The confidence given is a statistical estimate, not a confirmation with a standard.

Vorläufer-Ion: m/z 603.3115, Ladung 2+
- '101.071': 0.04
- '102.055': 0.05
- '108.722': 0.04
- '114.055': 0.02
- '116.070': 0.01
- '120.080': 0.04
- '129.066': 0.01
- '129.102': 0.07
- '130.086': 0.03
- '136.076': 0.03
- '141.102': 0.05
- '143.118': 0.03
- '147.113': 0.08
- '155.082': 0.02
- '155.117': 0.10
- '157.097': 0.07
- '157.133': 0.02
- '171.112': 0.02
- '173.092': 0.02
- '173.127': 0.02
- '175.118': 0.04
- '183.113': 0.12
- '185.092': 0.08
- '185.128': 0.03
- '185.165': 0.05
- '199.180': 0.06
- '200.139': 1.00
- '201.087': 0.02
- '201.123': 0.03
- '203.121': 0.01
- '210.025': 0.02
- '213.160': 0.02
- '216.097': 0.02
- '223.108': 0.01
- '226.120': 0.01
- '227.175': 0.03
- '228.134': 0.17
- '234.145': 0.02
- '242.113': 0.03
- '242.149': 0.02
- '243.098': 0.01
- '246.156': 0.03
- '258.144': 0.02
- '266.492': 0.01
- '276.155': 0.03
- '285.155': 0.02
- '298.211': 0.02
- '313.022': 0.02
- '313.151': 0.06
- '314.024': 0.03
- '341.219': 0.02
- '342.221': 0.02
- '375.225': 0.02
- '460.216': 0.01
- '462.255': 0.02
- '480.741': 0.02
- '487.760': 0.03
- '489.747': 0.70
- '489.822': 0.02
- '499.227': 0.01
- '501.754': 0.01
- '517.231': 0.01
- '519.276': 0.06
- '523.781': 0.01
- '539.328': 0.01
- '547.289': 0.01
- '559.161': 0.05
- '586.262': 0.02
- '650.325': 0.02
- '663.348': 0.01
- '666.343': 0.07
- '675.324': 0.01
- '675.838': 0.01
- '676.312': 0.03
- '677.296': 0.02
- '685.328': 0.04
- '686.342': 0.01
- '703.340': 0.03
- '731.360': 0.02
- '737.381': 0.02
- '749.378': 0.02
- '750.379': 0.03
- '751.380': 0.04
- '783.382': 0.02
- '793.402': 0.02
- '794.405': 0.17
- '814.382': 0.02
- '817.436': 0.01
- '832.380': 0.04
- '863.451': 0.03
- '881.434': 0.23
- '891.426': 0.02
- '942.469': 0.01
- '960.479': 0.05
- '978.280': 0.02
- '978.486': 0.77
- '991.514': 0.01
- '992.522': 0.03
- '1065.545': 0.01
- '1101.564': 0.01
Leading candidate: NIPSGAFGSVEK [99%]
Chemical formula: C53H84N14O18
Monoisotopic mass: 1204.6088 Da
Precursor mass error: -0.3 ppm
Explained intensity: 68%
Bonds covered: 10 of 11
Identified fragments:
a2	200.139
y10	978.486
y10++	489.747
y9	881.434
y8	794.405
b2	228.134
internal PS	185.092
y1	147.113
y1-H2O	129.102
y6	666.343
internal PS-CO	157.097
y5	519.276
internal PSGA	313.151
Imm-E	102.055
y10-H2O	960.479
internal GA-CO	101.071
Imm-F	120.080
y1-NH3	130.086
y2	276.155
internal PSG	242.113
y4	462.255
y10-H2O++	480.741
y7	737.381
y2-H2O	258.144
internal SGA	216.097
y3	375.225
internal PSGAF	460.216
internal GA	129.066

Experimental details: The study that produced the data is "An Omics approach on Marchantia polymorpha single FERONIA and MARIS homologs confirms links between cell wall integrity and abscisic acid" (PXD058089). The material is from Marchantia polymorpha. The sample: run type: fraction series; material: thallus with rhizoids; pooled conditions: Tak-1, Tak-2, Mpfer-1, Mpmri-1; extract: strong cation exchange fractionation; fraction: SCX fraction 6. Digestion was done with trypsin. These are HCD spectra acquired on Q Exactive Plus.